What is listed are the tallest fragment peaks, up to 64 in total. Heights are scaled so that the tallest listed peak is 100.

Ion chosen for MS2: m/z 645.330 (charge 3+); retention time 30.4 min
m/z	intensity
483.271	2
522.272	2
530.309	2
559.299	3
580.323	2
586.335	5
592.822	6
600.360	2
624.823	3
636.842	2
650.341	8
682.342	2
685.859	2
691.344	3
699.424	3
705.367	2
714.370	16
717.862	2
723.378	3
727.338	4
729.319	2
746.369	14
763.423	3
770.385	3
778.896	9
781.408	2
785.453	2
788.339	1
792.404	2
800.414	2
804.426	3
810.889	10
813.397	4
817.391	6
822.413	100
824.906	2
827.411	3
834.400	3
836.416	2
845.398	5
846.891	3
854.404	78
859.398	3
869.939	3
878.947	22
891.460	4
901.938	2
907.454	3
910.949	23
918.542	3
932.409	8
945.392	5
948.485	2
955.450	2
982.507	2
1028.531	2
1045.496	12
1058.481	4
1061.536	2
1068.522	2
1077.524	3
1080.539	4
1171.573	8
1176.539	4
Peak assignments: {"y(16)-CH4SO++": 822.41, "y(16)++": 854.40, "y(17)++": 910.95, "y(17)-CH4SO++": 878.95, "y(14)-CH4SO++": 714.37, "y(14)++": 746.37, "y(15)++": 810.89, "y(15)-CH4SO++": 778.90, "y(6)": 650.34, "b(11)": 1171.57, "y(11)-CH4SO++": 592.82, "y(6)-CH4SO": 586.34, "y(16)-H2O++": 845.40, "y(11)++": 624.82, "y(7)": 763.42, "y(7)-CH4SO": 699.42, "y(13)-CH4SO++": 685.86, "y(4)": 522.27, "y(13)++": 717.86, "y(17)-H2O++": 901.94, "y(12)++": 682.34}
Interpretation: ILSEGADRAEELGAVTM(ox)R
Confidence in the match: very strong
Monoisotopic mass: 1932.9575 Da | Cleavages seen: 10 of 17 | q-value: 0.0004 | Measured neutral mass: 1932.968 Da | Order not fixed by the main ion series: R8-E11, G13-A14, V15-R18

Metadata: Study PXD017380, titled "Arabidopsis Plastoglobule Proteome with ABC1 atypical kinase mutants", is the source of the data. Taxonomy: Arabidopsis thaliana. The sample: strain: Col-0; time: 2.5 weeks growth; medium: soil, 16 hour photoperiod. Digest: trypsin. The measurements were made on Q Exactive.